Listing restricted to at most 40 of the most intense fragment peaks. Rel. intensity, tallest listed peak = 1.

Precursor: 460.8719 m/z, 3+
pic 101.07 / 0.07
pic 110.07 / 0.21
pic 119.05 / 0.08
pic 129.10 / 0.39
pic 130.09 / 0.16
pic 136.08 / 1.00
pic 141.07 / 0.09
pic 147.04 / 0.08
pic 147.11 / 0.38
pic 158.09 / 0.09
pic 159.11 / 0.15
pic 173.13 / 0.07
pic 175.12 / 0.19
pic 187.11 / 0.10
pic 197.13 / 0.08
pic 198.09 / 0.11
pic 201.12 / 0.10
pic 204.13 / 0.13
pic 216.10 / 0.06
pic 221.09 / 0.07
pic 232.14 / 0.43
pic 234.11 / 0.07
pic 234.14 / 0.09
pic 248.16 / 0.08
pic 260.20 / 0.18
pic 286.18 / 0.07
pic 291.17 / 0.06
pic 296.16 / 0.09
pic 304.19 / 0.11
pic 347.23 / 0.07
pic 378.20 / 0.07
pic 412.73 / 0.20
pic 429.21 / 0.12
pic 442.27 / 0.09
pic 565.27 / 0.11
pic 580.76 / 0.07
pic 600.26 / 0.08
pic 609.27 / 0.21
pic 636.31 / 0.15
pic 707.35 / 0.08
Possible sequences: {"YGSTDHDNLSSGK": "very strong, 99%"}
Mods: none
Elemental formula: C56H85N17O24
Mass error: -1.1 ppm
Share of listed intensity explained: 53%
Labelled peaks: [(110.07, "Imm-H"), (129.10, "y(1)-18"), (130.09, "y(1)-17"), (136.08, "Imm-Y"), (147.11, "y(1)"), (173.13, "LS-28 internal"), (187.11, "y(2)-17"), (201.12, "LS internal"), (204.13, "y(2)"), (221.09, "b(2)"), (291.17, "y(3)"), (378.20, "y(4)"), (429.21, "y(8)(2+)"), (580.76, "y(11)(2+)"), (600.26, "y(12)-18(2+)"), (609.27, "y(12)(2+)")]

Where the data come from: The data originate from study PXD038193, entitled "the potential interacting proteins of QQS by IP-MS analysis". Sample: Arabidopsis thaliana. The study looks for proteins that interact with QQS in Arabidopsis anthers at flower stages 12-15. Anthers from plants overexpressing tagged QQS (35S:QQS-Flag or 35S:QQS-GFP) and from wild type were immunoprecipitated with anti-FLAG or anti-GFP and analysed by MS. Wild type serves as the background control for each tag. The sample: material: anthers; time: flower stage 12-15; genotype: wild type; extract: anti-FLAG immunoprecipitation. Protease: trypsin. Tandem mass spectra were obtained on LTQ by means of HCD fragmentation.